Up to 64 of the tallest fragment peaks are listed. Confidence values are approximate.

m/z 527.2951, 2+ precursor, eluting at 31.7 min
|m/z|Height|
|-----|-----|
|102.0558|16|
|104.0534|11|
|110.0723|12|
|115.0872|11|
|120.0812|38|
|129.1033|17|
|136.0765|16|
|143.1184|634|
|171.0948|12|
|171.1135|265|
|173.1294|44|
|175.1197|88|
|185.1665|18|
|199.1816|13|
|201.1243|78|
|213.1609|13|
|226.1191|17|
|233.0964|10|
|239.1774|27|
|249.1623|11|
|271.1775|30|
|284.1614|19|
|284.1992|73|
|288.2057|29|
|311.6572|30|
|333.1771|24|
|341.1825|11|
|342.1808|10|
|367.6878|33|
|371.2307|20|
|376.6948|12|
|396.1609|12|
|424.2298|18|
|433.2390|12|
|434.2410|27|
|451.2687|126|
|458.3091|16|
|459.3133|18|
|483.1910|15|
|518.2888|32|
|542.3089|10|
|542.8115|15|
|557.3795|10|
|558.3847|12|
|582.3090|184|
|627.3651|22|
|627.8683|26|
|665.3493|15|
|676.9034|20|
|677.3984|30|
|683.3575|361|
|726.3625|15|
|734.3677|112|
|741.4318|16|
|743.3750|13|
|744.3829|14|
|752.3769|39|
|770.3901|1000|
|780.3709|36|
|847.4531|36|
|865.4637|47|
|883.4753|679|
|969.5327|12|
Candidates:
* GILSTMYLR: near certain
Modifications: none | Calculated monoisotopic mass: 1052.5689 Da | Intensity explained: 84% | Organism: Nitratidesulfovibrio vulgaris | Measured neutral mass: 1052.576 Da | Residues the ladder does not order: G1-I2
Peaks accounted for: imm. M (104.0534), imm. Y (136.0765), a2 (143.1184), b2 (171.1135), internal LS-CO (173.1294), y1 (175.1197), internal LS (201.1243), internal TM (233.0964), y2-NH3 (271.1775), b3 (284.1992), y2 (288.2057), y5-H2O(2+) (333.1771), y5(2+) (342.1808), b4 (371.2307), y6-H2O(2+) (376.6948), internal TMY (396.1609), y7-H2O(2+) (433.2390), y3-NH3 (434.2410), y3 (451.2687), internal STMY (483.1910), precursor-H2O(2+) (518.2888), y4 (582.3090), y5-H2O (665.3493), y5 (683.3575), y6-H2O (752.3769), y6 (770.3901), y7-H2O (865.4637), y7 (883.4753)

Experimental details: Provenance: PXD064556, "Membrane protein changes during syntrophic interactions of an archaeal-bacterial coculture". The study covers Nitratidesulfovibrio vulgaris str. Hildenborough and Methanococcus maripaludis S2. Digestion enzyme: trypsin. The peptide ions were fragmented by HCD; the mass spectrometer was Orbitrap Exploris 480.